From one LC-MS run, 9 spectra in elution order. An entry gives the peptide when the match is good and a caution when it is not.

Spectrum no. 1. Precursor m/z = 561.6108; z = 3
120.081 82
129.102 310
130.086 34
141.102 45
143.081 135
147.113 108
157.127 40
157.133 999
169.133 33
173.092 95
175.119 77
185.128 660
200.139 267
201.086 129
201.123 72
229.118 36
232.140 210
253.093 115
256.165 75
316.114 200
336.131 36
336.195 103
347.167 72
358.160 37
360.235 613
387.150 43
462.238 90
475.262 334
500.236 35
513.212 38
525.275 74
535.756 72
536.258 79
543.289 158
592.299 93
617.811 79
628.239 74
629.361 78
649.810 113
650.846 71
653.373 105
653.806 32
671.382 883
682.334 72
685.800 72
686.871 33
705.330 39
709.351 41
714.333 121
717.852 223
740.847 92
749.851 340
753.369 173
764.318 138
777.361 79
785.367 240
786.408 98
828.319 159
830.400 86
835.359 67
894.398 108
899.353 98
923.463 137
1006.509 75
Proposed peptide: LAAEDLM[+15.9949]HDPVN[+0.9840]GRK
P(correct): 0.99
Ion assignments: 129.10 y1-H2O+, 130.09 y1-NH3+, 143.08 internal AA, 147.11 y1+, 157.13 a2+, 173.09 internal AE-CO, 185.13 b2+, 201.09 internal AE, 201.12 internal DL-CO, 229.12 internal DL, 253.09 internal HD, 256.17 b3+, 316.11 internal AED, 336.20 y6++, 358.16 internal EDL, 360.24 y3+, 387.15 internal AAED, 462.24 y8++, 475.26 y4+, 500.24 b5+, 513.21 internal DLM[+15.9949]H, 525.28 internal PVN[+0.9840]GR, 535.76 y9++, 536.26 y9++ isotope, 592.30 y10++, 617.81 y11-CH4SO++, 649.81 y11++, 671.38 y6+, 682.33 y12-CH4SO++, 705.33 y12-H2O++, 714.33 y12++, 717.85 y13-CH4SO++, 740.85 y13-H2O++, 749.85 y13++, 753.37 y14-CH4SO++, 785.37 y14++, 786.41 y7+, 923.46 y8+, 1006.51 y9-CH4SO+

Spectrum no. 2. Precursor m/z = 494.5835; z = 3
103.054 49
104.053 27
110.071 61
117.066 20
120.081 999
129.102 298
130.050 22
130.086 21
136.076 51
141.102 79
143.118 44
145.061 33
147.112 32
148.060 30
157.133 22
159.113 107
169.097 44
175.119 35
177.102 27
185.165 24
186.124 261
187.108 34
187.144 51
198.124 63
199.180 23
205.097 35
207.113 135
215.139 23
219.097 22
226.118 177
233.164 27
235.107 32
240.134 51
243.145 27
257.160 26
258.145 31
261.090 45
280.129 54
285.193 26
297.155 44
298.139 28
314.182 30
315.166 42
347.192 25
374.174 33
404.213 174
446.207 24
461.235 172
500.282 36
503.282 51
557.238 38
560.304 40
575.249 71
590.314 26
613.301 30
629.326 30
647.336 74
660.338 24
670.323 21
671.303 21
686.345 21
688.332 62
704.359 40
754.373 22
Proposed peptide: [+57.0215]-EKMELFGSVGKAE
P(correct): 0.65
Alternative assignments: EK[+57.0215]MELFGSVGKAE (prob. 0.05)
These differ only in where the modification sits.
Ion assignments for the first candidate: 104.05 M immonium, 117.07 internal GS-CO, 120.08 F immonium, 130.05 y1-H2O+, 145.06 internal GS, 148.06 y1+, 159.11 internal SV-CO, 169.10 internal SV-H2O, 177.10 internal FG-CO, 186.12 internal GK, 187.11 internal SV, 205.10 internal FG, 219.10 y2+, 257.16 internal GKA, 261.09 internal ME, 285.19 internal VGK, 297.16 b2-H2O+, 298.14 b2-NH3+, 315.17 b2+, 347.19 y3+, 374.17 internal MEL, 404.21 y4+, 446.21 b3+, 503.28 y5+, 557.24 b4-H2O+, 575.25 b4+, 590.31 y6+, 629.33 y7-H2O+, 647.34 y7+, 660.34 a5+, 670.32 b5-H2O+, 671.30 b5-NH3+, 688.33 b5+

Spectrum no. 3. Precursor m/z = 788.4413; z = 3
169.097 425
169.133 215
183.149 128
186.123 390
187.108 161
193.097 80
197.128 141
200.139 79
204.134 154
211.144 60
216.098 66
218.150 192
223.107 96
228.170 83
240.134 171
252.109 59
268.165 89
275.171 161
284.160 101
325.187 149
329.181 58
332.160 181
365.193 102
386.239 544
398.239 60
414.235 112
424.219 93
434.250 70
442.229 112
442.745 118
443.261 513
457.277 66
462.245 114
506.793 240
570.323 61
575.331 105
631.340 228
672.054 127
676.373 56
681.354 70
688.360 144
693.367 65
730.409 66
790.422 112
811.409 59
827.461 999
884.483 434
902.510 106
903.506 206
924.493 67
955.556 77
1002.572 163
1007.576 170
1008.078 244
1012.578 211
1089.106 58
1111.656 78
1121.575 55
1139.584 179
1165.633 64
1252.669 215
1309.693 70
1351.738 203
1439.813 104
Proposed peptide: VSYPINHITNIVK[+57.0215]PVSSAPAAK
P(correct): 0.70
Ion assignments: 169.10 b2-H2O+, 169.13 internal PV-CO, 183.15 internal PI-CO, 187.11 b2+, 197.13 internal PV, 200.14 y2-H2O+, 211.14 internal PI, 216.10 internal TN, 218.15 y2+, 240.13 internal APA, 252.11 internal NH, 284.16 internal PVS, 325.19 internal PIN, 329.18 internal ITN, 332.16 b3-H2O+, 365.19 internal INH, 386.24 y4+, 414.24 y9++, 442.23 internal PVSSA, 457.28 y5+, 462.25 internal PINH, 506.79 y10++, 575.33 internal PINHI, 631.34 y7+, 672.05 y19+++, 676.37 b12++, 730.41 y8+, 811.41 b7+, 827.46 y9+, 902.51 y17++, 924.49 b8+, 1007.58 y19++, 1008.08 y19++ isotope, 1012.58 y10+, 1089.11 y20++, 1111.66 y11+, 1121.58 b10-H2O+, 1139.58 b10+, 1252.67 b11+, 1351.74 b12+, 1439.81 y14+

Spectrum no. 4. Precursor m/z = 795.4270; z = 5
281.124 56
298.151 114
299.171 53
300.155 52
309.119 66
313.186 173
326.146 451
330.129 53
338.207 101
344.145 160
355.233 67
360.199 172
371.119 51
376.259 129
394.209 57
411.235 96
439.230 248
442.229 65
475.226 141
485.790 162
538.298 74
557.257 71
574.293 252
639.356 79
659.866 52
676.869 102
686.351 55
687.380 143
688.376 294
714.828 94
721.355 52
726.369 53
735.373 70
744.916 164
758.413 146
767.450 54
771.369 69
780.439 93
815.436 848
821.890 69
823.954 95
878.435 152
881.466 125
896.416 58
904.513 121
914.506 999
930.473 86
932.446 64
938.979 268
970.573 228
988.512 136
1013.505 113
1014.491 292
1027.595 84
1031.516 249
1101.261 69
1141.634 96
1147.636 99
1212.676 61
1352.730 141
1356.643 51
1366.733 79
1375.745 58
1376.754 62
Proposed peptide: NVVEDIANIELRPTFLGIVDDSALGSDVIHKLQNHK via the M+3 peak
P(correct): 0.60
Alternative assignments: NVVEDIAN[+0.9840]IELRPTFLGIVDDSALGSDVIHKLQNHK via the M+2 peak (prob. 0.30)
A deamidated peptide is hard to tell from a heavier isotope of the unmodified one.
Ion assignments for the first candidate: 299.17 internal IAN, 300.16 internal DIA, 313.19 b3+, 330.13 internal VDD, 344.15 internal VED, 411.24 y10+++, 442.23 b4+, 557.26 b5+, 639.36 y5+, 659.87 y11++, 688.38 y12++, 744.92 y13++, 767.45 y6+, 780.44 y14++, 815.44 y15-NH3++, 823.95 y15++, 881.47 y16++, 904.51 y7+, 930.47 y17-NH3++, 938.98 y17++, 988.51 y18++, 1366.73 b12+, 1375.75 y12+, 1376.75 y12+ isotope

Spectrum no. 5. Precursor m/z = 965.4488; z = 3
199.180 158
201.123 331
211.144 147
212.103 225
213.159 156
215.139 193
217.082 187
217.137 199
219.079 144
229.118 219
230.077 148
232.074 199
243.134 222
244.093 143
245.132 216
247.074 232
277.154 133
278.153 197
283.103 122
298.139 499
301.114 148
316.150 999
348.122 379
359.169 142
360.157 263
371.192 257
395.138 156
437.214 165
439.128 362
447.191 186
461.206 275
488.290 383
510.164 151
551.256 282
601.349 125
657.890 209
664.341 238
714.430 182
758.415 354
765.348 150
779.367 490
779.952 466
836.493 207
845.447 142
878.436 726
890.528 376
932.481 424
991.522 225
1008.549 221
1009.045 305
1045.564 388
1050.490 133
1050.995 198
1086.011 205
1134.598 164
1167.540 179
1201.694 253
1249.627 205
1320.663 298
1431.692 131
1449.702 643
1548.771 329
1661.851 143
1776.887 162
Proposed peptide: VTDMLYAC[+57.0215]YDLVEADEDFRVPLMK via the M+1 peak
P(correct): 0.90
Ion assignments: 201.12 b2+, 278.15 y2+, 298.14 b3-H2O+, 316.15 b3+, 348.12 internal TDM, 360.16 internal DML, 395.14 internal YAC[+57.0215], 439.13 internal C[+57.0215]YD, 447.19 b4+, 461.21 internal TDML, 488.29 y4+, 510.16 internal AC[+57.0215]YD, 890.53 y7+, 1050.49 y17++, 1051.00 y17++ isotope, 1086.01 y18++, 1134.60 y9+, 1167.54 y19++, 1249.63 y10+, 1320.66 y11+, 1431.69 y12-H2O+, 1449.70 y12+, 1548.77 y13+, 1661.85 y14+, 1776.89 y15+

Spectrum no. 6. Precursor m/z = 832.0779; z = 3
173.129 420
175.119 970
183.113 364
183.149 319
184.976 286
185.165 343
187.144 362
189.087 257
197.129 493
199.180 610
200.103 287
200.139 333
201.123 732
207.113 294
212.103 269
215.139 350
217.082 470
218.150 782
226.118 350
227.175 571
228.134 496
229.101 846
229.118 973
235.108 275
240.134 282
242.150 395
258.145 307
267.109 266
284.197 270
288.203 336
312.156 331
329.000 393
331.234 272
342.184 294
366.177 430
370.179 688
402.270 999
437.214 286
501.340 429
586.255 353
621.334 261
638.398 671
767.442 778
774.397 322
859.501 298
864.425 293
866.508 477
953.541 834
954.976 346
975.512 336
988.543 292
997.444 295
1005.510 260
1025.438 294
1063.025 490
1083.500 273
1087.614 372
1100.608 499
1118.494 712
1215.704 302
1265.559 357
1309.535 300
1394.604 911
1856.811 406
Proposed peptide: C[+39.9949]LIDTFDRNFEFSVEHVALAK
P(correct): 0.70
Ion assignments: 189.09 internal DT-CO, 199.18 internal LI-CO, 200.14 y2-H2O+, 201.12 y2-NH3+, 207.11 internal FS-CO, 217.08 internal DT, 218.15 y2+, 227.18 internal LI, 229.10 a2+, 229.12 internal ID, 235.11 internal FS, 267.11 internal EH, 284.20 internal VAL, 331.23 y3+, 342.18 a3+, 366.18 internal VEH, 370.18 b3+, 402.27 y4+, 437.21 internal EHVA, 501.34 y5+, 586.26 b5+, 638.40 y6+, 767.44 y7+, 866.51 y8+, 953.54 y9+, 954.98 y16++, 997.44 b16++, 1005.51 y17++, 1063.03 y18++, 1100.61 y10+, 1118.49 b9+, 1265.56 b10+, 1394.60 b11+, 1856.81 b15+

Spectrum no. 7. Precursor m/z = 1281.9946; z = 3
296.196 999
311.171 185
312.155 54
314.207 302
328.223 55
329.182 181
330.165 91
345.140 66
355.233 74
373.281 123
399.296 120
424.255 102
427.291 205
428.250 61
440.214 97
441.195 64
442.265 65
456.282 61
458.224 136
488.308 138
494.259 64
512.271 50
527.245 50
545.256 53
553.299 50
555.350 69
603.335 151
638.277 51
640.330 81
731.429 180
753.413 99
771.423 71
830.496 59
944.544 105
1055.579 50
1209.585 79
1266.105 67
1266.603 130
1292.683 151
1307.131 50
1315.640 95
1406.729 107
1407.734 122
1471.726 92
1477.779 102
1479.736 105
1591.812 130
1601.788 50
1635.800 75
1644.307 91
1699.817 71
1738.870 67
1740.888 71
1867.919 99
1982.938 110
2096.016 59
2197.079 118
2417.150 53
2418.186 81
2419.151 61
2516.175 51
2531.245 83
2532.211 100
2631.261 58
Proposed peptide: VTIIQSEINTIVNGYTLDEFNANGYQNVKDDILK via the M+2 peak
P(correct): 0.99
Ion assignments: 296.20 b3-H2O+, 311.17 internal IQS-H2O, 312.16 internal SEI-H2O, 314.21 b3+, 328.22 internal TII, 329.18 internal IQS, 330.17 internal SEI, 345.14 internal QSE, 355.23 internal IIQ, 373.28 y3+, 399.30 a4+, 427.29 b4+, 428.25 internal NTIV, 442.27 internal IIQS, 456.28 internal TIIQ, 458.22 internal IQSE, 488.31 y4+, 555.35 b5+, 603.34 y5+, 731.43 y6+, 753.41 b7-H2O+, 771.42 b7+, 830.50 y7+, 944.54 y8+, 1055.58 y9-NH3+, 1266.11 y22++, 1266.60 y22++ isotope, 1292.68 y11+, 1307.13 y23-NH3++, 1315.64 y23++, 1406.73 y12+, 1407.73 y12+ isotope, 1479.74 y26++, 1591.81 y14+, 1635.80 y29-NH3++, 1644.31 y29++, 1699.82 y30-NH3++, 1738.87 y15+, 1867.92 y16+, 1982.94 y17+, 2096.02 y18+, 2197.08 y19+, 2417.15 y21+

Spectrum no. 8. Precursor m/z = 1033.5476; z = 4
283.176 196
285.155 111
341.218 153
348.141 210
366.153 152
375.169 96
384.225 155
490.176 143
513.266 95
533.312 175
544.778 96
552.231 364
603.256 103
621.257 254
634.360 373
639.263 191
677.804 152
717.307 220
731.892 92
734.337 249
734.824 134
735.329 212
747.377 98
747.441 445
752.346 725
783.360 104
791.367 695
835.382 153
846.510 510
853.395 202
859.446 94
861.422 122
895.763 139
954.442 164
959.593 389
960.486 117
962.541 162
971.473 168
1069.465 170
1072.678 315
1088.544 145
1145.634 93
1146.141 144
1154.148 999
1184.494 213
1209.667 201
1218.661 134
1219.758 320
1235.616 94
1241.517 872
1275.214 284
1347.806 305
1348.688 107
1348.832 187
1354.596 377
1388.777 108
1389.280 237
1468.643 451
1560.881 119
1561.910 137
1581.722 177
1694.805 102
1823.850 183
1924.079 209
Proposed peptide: HNNWSITTDDGINLLEPGKTPHENVQFLLVLTC[+57.0215]ILK via the M+1 peak
P(correct): 0.99
Ion assignments: 283.18 internal PGK, 285.16 internal GIN, 341.22 internal INL, 348.14 b3-H2O+, 366.15 b3+, 375.17 internal LTC[+57.0215], 384.23 internal PGKT, 533.31 y4+, 552.23 b4+, 621.26 b11++, 634.36 y5+, 639.26 b5+, 677.80 b12++, 734.34 b6-H2O+, 734.82 b13++, 735.33 b13++ isotope, 747.44 y6+, 752.35 b6+, 791.37 b14++, 835.38 b7-H2O+, 846.51 y7+, 853.40 b7+, 954.44 b8+, 959.59 y8+, 962.54 y16++, 1069.47 b9+, 1072.68 y9+, 1145.63 y20-NH3++, 1146.14 y20-NH3++ isotope, 1154.15 y20++, 1184.49 b10+, 1209.67 y21-H2O++, 1218.66 y21++, 1219.76 y10+, 1241.52 b11+, 1275.21 y22++, 1347.81 y11+, 1354.60 b12+, 1388.78 y24++, 1389.28 y24++ isotope, 1468.64 b13+, 1581.72 b14+, 1694.81 b15+, 1823.85 b16+, 1924.08 y16+

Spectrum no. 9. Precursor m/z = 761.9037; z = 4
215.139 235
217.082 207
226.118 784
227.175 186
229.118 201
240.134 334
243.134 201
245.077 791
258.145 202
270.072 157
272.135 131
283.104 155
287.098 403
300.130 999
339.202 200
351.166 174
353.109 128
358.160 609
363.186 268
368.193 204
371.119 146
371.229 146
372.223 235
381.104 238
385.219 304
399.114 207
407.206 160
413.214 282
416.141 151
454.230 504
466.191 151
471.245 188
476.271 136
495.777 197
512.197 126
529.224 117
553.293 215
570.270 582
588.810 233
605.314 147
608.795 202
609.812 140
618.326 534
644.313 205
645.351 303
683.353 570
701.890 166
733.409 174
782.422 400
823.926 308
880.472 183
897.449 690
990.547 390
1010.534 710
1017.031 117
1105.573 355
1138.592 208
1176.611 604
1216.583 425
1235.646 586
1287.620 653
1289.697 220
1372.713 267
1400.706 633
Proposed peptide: GNDELIEKLNSAIDELLADGTVKEISEK via the M+1 peak
P(correct): 0.90
Alternative assignments: GNDELIEKLN[+0.9840]SAIDELLADGTVKEISEK (prob. 0.10)
A deamidated peptide is hard to tell from a heavier isotope of the unmodified one.
Ion assignments for the first candidate: 258.15 y2-H2O+, 270.07 b3-NH3+, 287.10 b3+, 358.16 internal DEL, 363.19 y3+, 371.23 internal IEK, 399.11 b4-NH3+, 416.14 b4+, 471.25 internal DELI, 476.27 y4+, 495.78 y9++, 512.20 b5-NH3+, 529.22 b5+, 553.29 y10++, 588.81 y11++, 605.31 y5+, 645.35 y12++, 701.89 y13++, 733.41 y6+, 823.93 y15++, 880.47 y16++, 990.55 y9+, 1105.57 y10+, 1176.61 y11+, 1289.70 y12+

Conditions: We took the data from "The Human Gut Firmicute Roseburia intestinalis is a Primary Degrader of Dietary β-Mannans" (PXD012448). The analysed material came from Roseburia intestinalis L1-82. Experimental condition: strain: L1-82; genome: PRJNA30005; medium: YCFA with 0.5% glucose; time: mid-exponential phase. The protease here was trypsin. Mass spectrometer: Q Exactive. Fragmentation method: HCD.